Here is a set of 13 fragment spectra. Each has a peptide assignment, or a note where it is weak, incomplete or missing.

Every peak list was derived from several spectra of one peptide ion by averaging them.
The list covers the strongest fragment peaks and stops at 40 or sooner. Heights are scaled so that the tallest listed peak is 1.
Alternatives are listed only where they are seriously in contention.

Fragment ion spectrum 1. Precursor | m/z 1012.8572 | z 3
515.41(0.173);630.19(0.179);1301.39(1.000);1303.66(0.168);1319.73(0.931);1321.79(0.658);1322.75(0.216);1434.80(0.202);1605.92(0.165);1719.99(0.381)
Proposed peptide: DEQGLSLMPHTAQPVLPAQNQALPPEVR 0.60 or anything else 0.40
Peak labels:
515.41(0.173) a5;630.19(0.179) b6;1301.39(1.000) unassigned;1303.66(0.168) unassigned;1319.73(0.931) y12;1321.79(0.658) unassigned;1322.75(0.216) unassigned;1434.80(0.202) unassigned;1605.92(0.165) unassigned;1719.99(0.381) unassigned

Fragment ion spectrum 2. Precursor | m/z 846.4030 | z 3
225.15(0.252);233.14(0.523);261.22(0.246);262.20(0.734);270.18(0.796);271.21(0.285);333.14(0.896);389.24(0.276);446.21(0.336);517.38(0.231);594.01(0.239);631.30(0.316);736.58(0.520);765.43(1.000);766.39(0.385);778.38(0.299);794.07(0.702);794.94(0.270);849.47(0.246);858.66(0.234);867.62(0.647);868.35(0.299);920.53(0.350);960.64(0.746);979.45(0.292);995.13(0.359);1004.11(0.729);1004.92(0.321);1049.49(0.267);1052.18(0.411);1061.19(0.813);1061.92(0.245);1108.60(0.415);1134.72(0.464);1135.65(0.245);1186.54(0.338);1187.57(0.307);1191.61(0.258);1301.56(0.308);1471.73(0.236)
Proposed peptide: GVLFNSGEFN[Deamidated]GLDHEAAFNAIADK 0.99
Molecular formula: C113H165N29O38
Bond coverage: 18 of 23
From protein: Leucine--tRNA ligase (leuS, P07813)
Protein's organism: Escherichia coli
Peak labels:
225.15(0.252) unassigned;233.14(0.523) unassigned;261.22(0.246) unassigned;262.20(0.734) y2;270.18(0.796) b3;271.21(0.285) unassigned;333.14(0.896) y3;389.24(0.276) a4;446.21(0.336) y4;517.38(0.231) y5;594.01(0.239) y11^2;631.30(0.316) y6;736.58(0.520) y14^2;765.43(1.000) unassigned;766.39(0.385) unassigned;778.38(0.299) y7;794.07(0.702) y15^2;794.94(0.270) unassigned;849.47(0.246) y8;858.66(0.234) y16-H2O^2;867.62(0.647) y16^2;868.35(0.299) unassigned;920.53(0.350) y9;960.64(0.746) y18^2;979.45(0.292) unassigned;995.13(0.359) unassigned;1004.11(0.729) y19^2;1004.92(0.321) unassigned;1049.49(0.267) y10;1052.18(0.411) unassigned;1061.19(0.813) y20^2;1061.92(0.245) unassigned;1108.60(0.415) unassigned;1134.72(0.464) y21^2;1135.65(0.245) unassigned;1186.54(0.338) y11;1187.57(0.307) y11 M+1;1191.61(0.258) unassigned;1301.56(0.308) y12;1471.73(0.236) y14

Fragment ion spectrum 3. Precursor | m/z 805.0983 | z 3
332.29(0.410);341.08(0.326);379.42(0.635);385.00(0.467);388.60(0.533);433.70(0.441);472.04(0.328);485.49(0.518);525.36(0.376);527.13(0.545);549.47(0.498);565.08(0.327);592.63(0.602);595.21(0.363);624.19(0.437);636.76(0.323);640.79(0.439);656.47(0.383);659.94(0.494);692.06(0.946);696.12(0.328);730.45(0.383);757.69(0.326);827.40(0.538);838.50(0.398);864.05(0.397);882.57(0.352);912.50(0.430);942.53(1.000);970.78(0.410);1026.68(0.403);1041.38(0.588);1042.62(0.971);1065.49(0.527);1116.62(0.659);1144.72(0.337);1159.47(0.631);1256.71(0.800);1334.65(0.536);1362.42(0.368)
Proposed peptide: AITDDIASLSAVSQVDYDGIIL[Label:13C(6)]K 0.90
Molecular formula: C100[13C]6H175N25O38
Bond coverage: 7 of 22
From protein: Protein HemX (hemX, P09127)
Protein's organism: Escherichia coli
Peak labels:
332.29(0.410) unassigned;341.08(0.326) unassigned;379.42(0.635) y3;385.00(0.467) unassigned;388.60(0.533) unassigned;433.70(0.441) unassigned;472.04(0.328) unassigned;485.49(0.518) unassigned;525.36(0.376) unassigned;527.13(0.545) unassigned;549.47(0.498) y5;565.08(0.327) unassigned;592.63(0.602) unassigned;595.21(0.363) unassigned;624.19(0.437) unassigned;636.76(0.323) unassigned;640.79(0.439) unassigned;656.47(0.383) unassigned;659.94(0.494) unassigned;692.06(0.946) unassigned;696.12(0.328) unassigned;730.45(0.383) unassigned;757.69(0.326) y14^2;827.40(0.538) y7;838.50(0.398) unassigned;864.05(0.397) unassigned;882.57(0.352) unassigned;912.50(0.430) unassigned;942.53(1.000) y8;970.78(0.410) unassigned;1026.68(0.403) unassigned;1041.38(0.588) y9;1042.62(0.971) unassigned;1065.49(0.527) unassigned;1116.62(0.659) unassigned;1144.72(0.337) unassigned;1159.47(0.631) unassigned;1256.71(0.800) y11;1334.65(0.536) unassigned;1362.42(0.368) unassigned

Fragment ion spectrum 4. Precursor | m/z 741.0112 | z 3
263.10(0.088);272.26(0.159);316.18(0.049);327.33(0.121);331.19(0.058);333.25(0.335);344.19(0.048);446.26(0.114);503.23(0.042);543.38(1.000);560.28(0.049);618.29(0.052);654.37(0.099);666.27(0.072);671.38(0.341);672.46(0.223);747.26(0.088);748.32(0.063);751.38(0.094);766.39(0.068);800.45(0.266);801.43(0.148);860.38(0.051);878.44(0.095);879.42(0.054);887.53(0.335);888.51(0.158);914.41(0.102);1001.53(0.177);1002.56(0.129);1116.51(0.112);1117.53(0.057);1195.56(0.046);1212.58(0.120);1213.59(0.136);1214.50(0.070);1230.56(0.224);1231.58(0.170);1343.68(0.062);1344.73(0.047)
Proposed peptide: FDGN[Deamidated]AC[Carbamidomethyl]VLLNN[Deamidated]NSEQPIGTR 0.55 or FDGN[Deamidated]AC[Carbamidomethyl]VLLNNN[Deamidated]SEQPIGTR 0.35 or FDGN[Deamidated]AC[Carbamidomethyl]VLLN[Deamidated]NNSEQPIGTR 0.10
The fragments leave the site open.
From protein: Large ribosomal subunit protein uL14 (rplN, P0ADY3)
Protein's organism: Escherichia coli
Peak labels (first sequence):
263.10(0.088) b2;272.26(0.159) y5^2;316.18(0.049) y3-NH3;327.33(0.121) unassigned;331.19(0.058) unassigned;333.25(0.335) y3;344.19(0.048) unassigned;446.26(0.114) y4;503.23(0.042) unassigned;543.38(1.000) y5;560.28(0.049) unassigned;618.29(0.052) unassigned;654.37(0.099) y6-NH3;666.27(0.072) b6;671.38(0.341) y6;672.46(0.223) unassigned;747.26(0.088) b7-H2O;748.32(0.063) unassigned;751.38(0.094) unassigned;766.39(0.068) unassigned;800.45(0.266) y7;801.43(0.148) y7 M+1;860.38(0.051) b8-H2O;878.44(0.095) b8;879.42(0.054) unassigned;887.53(0.335) y8;888.51(0.158) unassigned;914.41(0.102) unassigned;1001.53(0.177) y9;1002.56(0.129) y9 M+1;1116.51(0.112) y10;1117.53(0.057) y10 M+1;1195.56(0.046) unassigned;1212.58(0.120) y11-H2O;1213.59(0.136) y11-NH3;1214.50(0.070) y11-NH3 M+1;1230.56(0.224) y11;1231.58(0.170) y11 M+1;1343.68(0.062) y12;1344.73(0.047) y12 M+1

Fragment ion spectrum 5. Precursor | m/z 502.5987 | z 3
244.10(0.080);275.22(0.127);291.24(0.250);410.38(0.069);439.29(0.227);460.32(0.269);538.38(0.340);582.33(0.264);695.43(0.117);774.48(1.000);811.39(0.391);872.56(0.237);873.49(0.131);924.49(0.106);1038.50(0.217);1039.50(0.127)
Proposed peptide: GIVVVNLTQC[Carbamidomethyl]MSGK 0.90
Molecular formula: C63H112N18O20S2
Bond coverage: 4 of 13
From protein: L-asparaginase 1 (ansA, P0A962)
Protein's organism: Escherichia coli
Peak labels:
244.10(0.080) unassigned;275.22(0.127) unassigned;291.24(0.250) y3;410.38(0.069) unassigned;439.29(0.227) unassigned;460.32(0.269) unassigned;538.38(0.340) unassigned;582.33(0.264) y5 or b6;695.43(0.117) b7;774.48(1.000) unassigned;811.39(0.391) y7;872.56(0.237) unassigned;873.49(0.131) unassigned;924.49(0.106) y8;1038.50(0.217) y9;1039.50(0.127) y9 M+1

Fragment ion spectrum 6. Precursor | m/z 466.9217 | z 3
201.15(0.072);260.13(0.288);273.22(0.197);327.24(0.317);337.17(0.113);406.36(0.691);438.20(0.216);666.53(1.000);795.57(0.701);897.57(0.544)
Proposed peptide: MQGSVTEFL[Label:13C(6)]KPR 0.90
Molecular formula: C55[13C]6H101N17O18S
Bond coverage: 3 of 11
From protein: DNA-directed RNA polymerase subunit alpha (rpoA, P0A7Z4)
Protein's organism: Escherichia coli
Peak labels:
201.15(0.072) unassigned;260.13(0.288) b2;273.22(0.197) unassigned;327.24(0.317) unassigned;337.17(0.113) unassigned;406.36(0.691) unassigned;438.20(0.216) unassigned;666.53(1.000) y5;795.57(0.701) y6;897.57(0.544) unassigned

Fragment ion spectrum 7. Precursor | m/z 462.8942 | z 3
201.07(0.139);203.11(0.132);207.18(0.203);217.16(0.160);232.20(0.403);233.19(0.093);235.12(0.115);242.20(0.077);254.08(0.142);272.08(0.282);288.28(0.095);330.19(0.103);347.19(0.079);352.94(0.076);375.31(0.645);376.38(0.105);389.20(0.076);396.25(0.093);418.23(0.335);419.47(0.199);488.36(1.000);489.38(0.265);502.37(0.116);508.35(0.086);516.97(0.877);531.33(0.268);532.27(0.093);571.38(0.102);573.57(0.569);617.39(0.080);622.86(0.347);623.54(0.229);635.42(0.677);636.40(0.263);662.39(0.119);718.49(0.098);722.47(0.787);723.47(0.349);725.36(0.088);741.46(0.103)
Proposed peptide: AEEPALNMLADGR 0.90
Molecular formula: C57H95N17O21S
Bond coverage: 7 of 12
From protein: Dipeptide transport ATP-binding protein DppD (dppD, P0AAG0)
Protein's organism: Escherichia coli
Peak labels:
201.07(0.139) b2;203.11(0.132) unassigned;207.18(0.203) unassigned;217.16(0.160) unassigned;232.20(0.403) y2;233.19(0.093) unassigned;235.12(0.115) unassigned;242.20(0.077) unassigned;254.08(0.142) unassigned;272.08(0.282) unassigned;288.28(0.095) unassigned;330.19(0.103) b3;347.19(0.079) y3;352.94(0.076) unassigned;375.31(0.645) unassigned;376.38(0.105) unassigned;389.20(0.076) unassigned;396.25(0.093) unassigned;418.23(0.335) y4;419.47(0.199) unassigned;488.36(1.000) unassigned;489.38(0.265) unassigned;502.37(0.116) unassigned;508.35(0.086) unassigned;516.97(0.877) unassigned;531.33(0.268) y5;532.27(0.093) y5 M+1;571.38(0.102) unassigned;573.57(0.569) unassigned;617.39(0.080) unassigned;622.86(0.347) unassigned;623.54(0.229) unassigned;635.42(0.677) unassigned;636.40(0.263) unassigned;662.39(0.119) y6;718.49(0.098) unassigned;722.47(0.787) unassigned;723.47(0.349) unassigned;725.36(0.088) b7;741.46(0.103) unassigned

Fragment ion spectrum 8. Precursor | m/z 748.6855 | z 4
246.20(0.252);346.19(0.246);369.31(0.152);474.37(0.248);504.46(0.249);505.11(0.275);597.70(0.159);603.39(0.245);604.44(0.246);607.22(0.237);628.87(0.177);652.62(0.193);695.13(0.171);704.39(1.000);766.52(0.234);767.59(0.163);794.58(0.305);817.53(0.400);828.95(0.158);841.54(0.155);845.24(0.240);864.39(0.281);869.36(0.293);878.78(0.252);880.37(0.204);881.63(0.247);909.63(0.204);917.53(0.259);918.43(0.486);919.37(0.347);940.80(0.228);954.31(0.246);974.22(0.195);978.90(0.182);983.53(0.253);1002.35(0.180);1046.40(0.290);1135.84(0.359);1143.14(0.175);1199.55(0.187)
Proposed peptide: AALGVLRIIVEKNLNLDLQTLTEEAVR 0.90
Molecular formula: C132H231N37O41
Bond coverage: 8 of 26
From protein: Glycine--tRNA ligase beta subunit (glyS, P00961)
Protein's organism: Escherichia coli
Peak labels:
246.20(0.252) unassigned;346.19(0.246) unassigned;369.31(0.152) unassigned;474.37(0.248) y4;504.46(0.249) unassigned;505.11(0.275) unassigned;597.70(0.159) unassigned;603.39(0.245) y5;604.44(0.246) unassigned;607.22(0.237) unassigned;628.87(0.177) unassigned;652.62(0.193) unassigned;695.13(0.171) unassigned;704.39(1.000) y6;766.52(0.234) unassigned;767.59(0.163) unassigned;794.58(0.305) b8;817.53(0.400) y7;828.95(0.158) unassigned;841.54(0.155) unassigned;845.24(0.240) unassigned;864.39(0.281) unassigned;869.36(0.293) unassigned;878.78(0.252) unassigned;880.37(0.204) unassigned;881.63(0.247) unassigned;909.63(0.204) unassigned;917.53(0.259) b17^2;918.43(0.486) y8;919.37(0.347) y8 M+1;940.80(0.228) unassigned;954.31(0.246) unassigned;974.22(0.195) unassigned;978.90(0.182) unassigned;983.53(0.253) unassigned;1002.35(0.180) unassigned;1046.40(0.290) unassigned;1135.84(0.359) b11;1143.14(0.175) unassigned;1199.55(0.187) unassigned

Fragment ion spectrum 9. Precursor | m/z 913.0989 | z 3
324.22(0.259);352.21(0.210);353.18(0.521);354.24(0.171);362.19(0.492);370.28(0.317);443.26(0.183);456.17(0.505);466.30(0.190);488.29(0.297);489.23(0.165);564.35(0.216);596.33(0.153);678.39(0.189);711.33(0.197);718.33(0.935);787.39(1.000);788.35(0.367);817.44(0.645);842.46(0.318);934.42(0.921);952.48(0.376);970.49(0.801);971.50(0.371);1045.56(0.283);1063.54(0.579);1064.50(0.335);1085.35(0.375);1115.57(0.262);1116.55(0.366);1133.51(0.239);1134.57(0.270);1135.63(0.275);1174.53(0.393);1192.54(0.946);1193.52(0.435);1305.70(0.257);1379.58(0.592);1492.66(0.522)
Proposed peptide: QQILTEEQYLDAL[Label:13C(6)]EEFGDEFDAK 0.90
Molecular formula: C115[13C]6H179N27O45
Bond coverage: 5 of 22
From protein: DNA-directed RNA polymerase subunit beta' (rpoC, P0A8T7)
Protein's organism: Escherichia coli
Peak labels:
324.22(0.259) unassigned;352.21(0.210) b3-H2O;353.18(0.521) b3-NH3;354.24(0.171) b3-NH3 M+1;362.19(0.492) unassigned;370.28(0.317) b3;443.26(0.183) unassigned;456.17(0.505) unassigned;466.30(0.190) b4-NH3;488.29(0.297) unassigned;489.23(0.165) unassigned;564.35(0.216) unassigned;596.33(0.153) unassigned;678.39(0.189) unassigned;711.33(0.197) unassigned;718.33(0.935) unassigned;787.39(1.000) unassigned;788.35(0.367) unassigned;817.44(0.645) unassigned;842.46(0.318) b7;934.42(0.921) unassigned;952.48(0.376) b8-H2O;970.49(0.801) b8;971.50(0.371) b8 M+1;1045.56(0.283) unassigned;1063.54(0.579) unassigned;1064.50(0.335) unassigned;1085.35(0.375) unassigned;1115.57(0.262) b9-H2O;1116.55(0.366) b9-NH3;1133.51(0.239) b9;1134.57(0.270) unassigned;1135.63(0.275) unassigned;1174.53(0.393) unassigned;1192.54(0.946) unassigned;1193.52(0.435) unassigned;1305.70(0.257) y11;1379.58(0.592) unassigned;1492.66(0.522) unassigned

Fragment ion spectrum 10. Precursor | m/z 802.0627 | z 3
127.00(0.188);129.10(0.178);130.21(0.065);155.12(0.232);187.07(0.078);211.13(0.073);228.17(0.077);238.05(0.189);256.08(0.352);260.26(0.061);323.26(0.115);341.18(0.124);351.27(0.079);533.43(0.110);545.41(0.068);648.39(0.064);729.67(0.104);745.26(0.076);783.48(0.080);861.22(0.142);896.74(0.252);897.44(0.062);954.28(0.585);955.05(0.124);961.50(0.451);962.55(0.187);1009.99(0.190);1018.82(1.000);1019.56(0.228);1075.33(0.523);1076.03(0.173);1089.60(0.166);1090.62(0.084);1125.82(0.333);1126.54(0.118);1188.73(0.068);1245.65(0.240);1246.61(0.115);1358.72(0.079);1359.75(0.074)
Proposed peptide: GPTLEDAC[Methylthio]NVLGVKPTDDATTIK 0.99
Molecular formula: C101H170N26O37S2
Bond coverage: 16 of 22
From protein: Co-chaperone protein DjlA (djlA, P31680)
Protein's organism: Escherichia coli
Peak labels:
127.00(0.188) unassigned;129.10(0.178) y1-H2O;130.21(0.065) unassigned;155.12(0.232) b2;187.07(0.078) unassigned;211.13(0.073) unassigned;228.17(0.077) a3;238.05(0.189) b3-H2O;256.08(0.352) b3;260.26(0.061) y2;323.26(0.115) unassigned;341.18(0.124) a4;351.27(0.079) b4-H2O;533.43(0.110) y5;545.41(0.068) y10^2;648.39(0.064) y6;729.67(0.104) y14^2;745.26(0.076) unassigned;783.48(0.080) y22^3;861.22(0.142) y16^2;896.74(0.252) y17^2;897.44(0.062) unassigned;954.28(0.585) y18^2;955.05(0.124) unassigned;961.50(0.451) y9;962.55(0.187) y9 M+1;1009.99(0.190) unassigned;1018.82(1.000) y19^2;1019.56(0.228) unassigned;1075.33(0.523) y20^2;1076.03(0.173) unassigned;1089.60(0.166) y10;1090.62(0.084) y10 M+1;1125.82(0.333) y21^2;1126.54(0.118) unassigned;1188.73(0.068) y11;1245.65(0.240) y12;1246.61(0.115) y12 M+1;1358.72(0.079) y13;1359.75(0.074) y13 M+1

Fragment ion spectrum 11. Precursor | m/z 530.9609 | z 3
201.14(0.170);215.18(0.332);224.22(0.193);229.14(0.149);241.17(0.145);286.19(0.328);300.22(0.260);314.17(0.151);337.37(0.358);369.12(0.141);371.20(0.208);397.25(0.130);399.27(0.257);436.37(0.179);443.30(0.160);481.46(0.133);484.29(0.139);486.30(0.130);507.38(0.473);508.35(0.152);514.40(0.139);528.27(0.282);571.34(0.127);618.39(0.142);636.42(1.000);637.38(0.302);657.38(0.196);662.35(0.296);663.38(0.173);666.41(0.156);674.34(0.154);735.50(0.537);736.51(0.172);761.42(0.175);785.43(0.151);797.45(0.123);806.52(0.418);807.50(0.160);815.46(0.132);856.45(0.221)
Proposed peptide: N[Deamidated]VALEEQAVEAVL[Label:13C(6)]AK 0.99
Molecular formula: C63[13C]6H117N17O25
Bond coverage: 11 of 14
From protein: Trigger factor (tig, P0A850)
Protein's organism: Escherichia coli
Peak labels:
201.14(0.170) y2-NH3;215.18(0.332) b2;224.22(0.193) unassigned;229.14(0.149) unassigned;241.17(0.145) unassigned;286.19(0.328) b3;300.22(0.260) unassigned;314.17(0.151) unassigned;337.37(0.358) y3;369.12(0.141) unassigned;371.20(0.208) unassigned;397.25(0.130) unassigned;399.27(0.257) b4;436.37(0.179) y4;443.30(0.160) unassigned;481.46(0.133) unassigned;484.29(0.139) unassigned;486.30(0.130) unassigned;507.38(0.473) y5;508.35(0.152) y5 M+1;514.40(0.139) unassigned;528.27(0.282) b5;571.34(0.127) unassigned;618.39(0.142) y6-H2O;636.42(1.000) y6;637.38(0.302) y6 M+1;657.38(0.196) b6;662.35(0.296) unassigned;663.38(0.173) unassigned;666.41(0.156) unassigned;674.34(0.154) unassigned;735.50(0.537) y7;736.51(0.172) y7 M+1;761.42(0.175) unassigned;785.43(0.151) b7;797.45(0.123) unassigned;806.52(0.418) y8;807.50(0.160) y8 M+1;815.46(0.132) unassigned;856.45(0.221) b8

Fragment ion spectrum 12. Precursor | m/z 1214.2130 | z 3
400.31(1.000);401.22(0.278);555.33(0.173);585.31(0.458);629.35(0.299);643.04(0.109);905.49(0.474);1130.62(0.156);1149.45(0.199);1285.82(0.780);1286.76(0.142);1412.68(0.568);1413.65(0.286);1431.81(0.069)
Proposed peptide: LDAATM[Oxidation]QQPVSDADIQSYYDQHQDQFTQPQR 0.60 or anything else 0.40
Peak labels:
400.31(1.000) y3;401.22(0.278) y3 M+1;555.33(0.173) unassigned;585.31(0.458) unassigned;629.35(0.299) y5;643.04(0.109) y10^2;905.49(0.474) unassigned;1130.62(0.156) y9-NH3 or a11;1149.45(0.199) y18^2;1285.82(0.780) y21^2;1286.76(0.142) unassigned;1412.68(0.568) y11;1413.65(0.286) y11 M+1;1431.81(0.069) a14

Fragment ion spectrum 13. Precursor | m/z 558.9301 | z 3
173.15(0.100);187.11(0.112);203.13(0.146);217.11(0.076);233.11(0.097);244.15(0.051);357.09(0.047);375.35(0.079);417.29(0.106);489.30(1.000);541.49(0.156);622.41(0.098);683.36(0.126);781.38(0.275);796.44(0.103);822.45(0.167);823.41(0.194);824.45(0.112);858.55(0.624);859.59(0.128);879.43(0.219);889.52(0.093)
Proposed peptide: EYEGFGIVGAYGAADR 0.90
Molecular formula: C75H107N19O25
Bond coverage: 4 of 15
From protein: Outer membrane porin F (ompF, P02931)
Protein's organism: Escherichia coli
Peak labels:
173.15(0.100) unassigned;187.11(0.112) unassigned;203.13(0.146) unassigned;217.11(0.076) y4^2;233.11(0.097) unassigned;244.15(0.051) unassigned;357.09(0.047) unassigned;375.35(0.079) unassigned;417.29(0.106) unassigned;489.30(1.000) y5;541.49(0.156) unassigned;622.41(0.098) b12^2;683.36(0.126) b6;781.38(0.275) unassigned;796.44(0.103) b7;822.45(0.167) unassigned;823.41(0.194) unassigned;824.45(0.112) unassigned;858.55(0.624) unassigned;859.59(0.128) unassigned;879.43(0.219) y9;889.52(0.093) unassigned

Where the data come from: The sample derives from Escherichia coli. Precursors were fragmented using HCD. Fragments were measured at unit resolution, so match them within 0.5 m/z.